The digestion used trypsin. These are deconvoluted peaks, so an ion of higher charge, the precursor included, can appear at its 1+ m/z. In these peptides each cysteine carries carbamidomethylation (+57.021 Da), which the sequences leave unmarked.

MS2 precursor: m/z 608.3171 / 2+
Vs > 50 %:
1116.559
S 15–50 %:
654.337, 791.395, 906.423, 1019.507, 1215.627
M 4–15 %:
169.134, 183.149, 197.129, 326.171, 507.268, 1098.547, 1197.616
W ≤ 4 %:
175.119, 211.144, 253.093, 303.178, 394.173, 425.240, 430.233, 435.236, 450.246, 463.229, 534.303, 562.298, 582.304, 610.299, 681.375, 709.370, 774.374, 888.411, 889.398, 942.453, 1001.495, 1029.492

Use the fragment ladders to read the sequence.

Precursor (2+) at m/z 608.3171: neutral mass 1214.620 Da.

Start at 19.018 (water plus a proton) and follow the y series from the C-terminus:
y1 175.119: +156.101 = R
y2 303.178: +128.059 = Q
y3 450.246: +147.068 = F
y4 507.268: +57.022 = G
y5 654.337: +147.069 = F
y6 791.395: +137.058 = H
y7 906.423: +115.028 = D
y8 1019.507: +113.084 = L/I
y9 1116.559: +97.052 = P
MH+ exceeds the last y ion by 99.07, corresponding to V

The b-ion series, read from the N-terminus, with a start of 1.007 (one proton):
b2 197.129: +196.122 = a gap, perhaps P + V
b4 425.240: +228.111 = a gap, perhaps D + L/I, or E + V, or M + P
b5 562.298: +137.058 = H
b6 709.370: +147.072 = F

Record: peptide VPLDHFGFQR, matched; mass 1214.620 Da, calculated. Telling L from I takes more than these masses.

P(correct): 99%
Annotated peaks: 169.134 (a2), 175.119 (y1), 183.149 (int(PL-CO)), 197.129 (b2), 211.144 (int(PL)), 253.093 (int(DH)), 303.178 (y2), 326.171 (int(PLD)), 425.240 (b4), 450.246 (y3), 463.229 (int(PLDH)), 507.268 (y4), 534.303 (a5), 562.298 (b5), 610.299 (int(PLDHF)), 654.337 (y5), 681.375 (a6), 709.370 (b6), 774.374 (y6-NH3), 791.395 (y6), 888.411 (y7-H2O), 889.398 (y7-NH3), 906.423 (y7), 1001.495 (y8-H2O), 1019.507 (y8), 1098.547 (y9-H2O), 1116.559 (y9), 1215.627 (parent)